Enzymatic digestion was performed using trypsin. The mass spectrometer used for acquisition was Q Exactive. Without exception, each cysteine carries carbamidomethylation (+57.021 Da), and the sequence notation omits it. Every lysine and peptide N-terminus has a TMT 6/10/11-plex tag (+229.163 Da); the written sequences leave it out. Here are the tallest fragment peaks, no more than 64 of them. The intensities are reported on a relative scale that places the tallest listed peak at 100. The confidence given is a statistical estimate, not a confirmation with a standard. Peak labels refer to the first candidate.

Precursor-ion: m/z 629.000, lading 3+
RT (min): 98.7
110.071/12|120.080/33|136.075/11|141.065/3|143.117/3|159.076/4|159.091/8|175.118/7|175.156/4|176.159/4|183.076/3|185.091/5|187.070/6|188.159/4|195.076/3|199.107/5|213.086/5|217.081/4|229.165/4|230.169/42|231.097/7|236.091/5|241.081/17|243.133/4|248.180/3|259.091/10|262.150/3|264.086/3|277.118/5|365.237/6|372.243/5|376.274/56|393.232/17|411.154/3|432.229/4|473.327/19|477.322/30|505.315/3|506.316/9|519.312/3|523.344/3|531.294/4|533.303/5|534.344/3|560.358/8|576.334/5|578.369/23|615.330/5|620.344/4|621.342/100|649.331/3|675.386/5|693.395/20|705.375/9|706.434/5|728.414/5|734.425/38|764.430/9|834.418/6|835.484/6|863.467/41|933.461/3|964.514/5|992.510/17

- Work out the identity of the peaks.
  * 376.274 = y_1
* 477.322 = y_2
* 578.369 = y_3
* 693.395 = y_4
* 764.430 = y_5
* 393.232 = b_1
* 506.316 = b_2
* 621.342 = b_3
* 734.425 = b_4
* 863.467 = b_5
* 992.510 = b_6
* 560.358 = y_3-H2O
* 675.386 = y_4-H2O
* 365.237 = a_1
* 706.434 = a_4
* 964.514 = a_6
* 159.076 = internal-AD-CO
* 187.070 = internal-AD
* 217.081 = internal-DT
* 231.097 = internal-EE-CO
* 241.081 = internal-EE-H2O
* 243.133 = internal-LE
* 259.091 = internal-EE
* 136.075 = imm. Y
* 230.169 = intact tag

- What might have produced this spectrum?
  YLDLEEEADTTK
Reliability: 0.99
Also possible: none found

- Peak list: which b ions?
  b1, b2, b3, b4, b5 and b6.

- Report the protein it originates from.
  BAG family molecular chaperone regulator 5 (BAG5, Q9UL15), residues 255 to 266.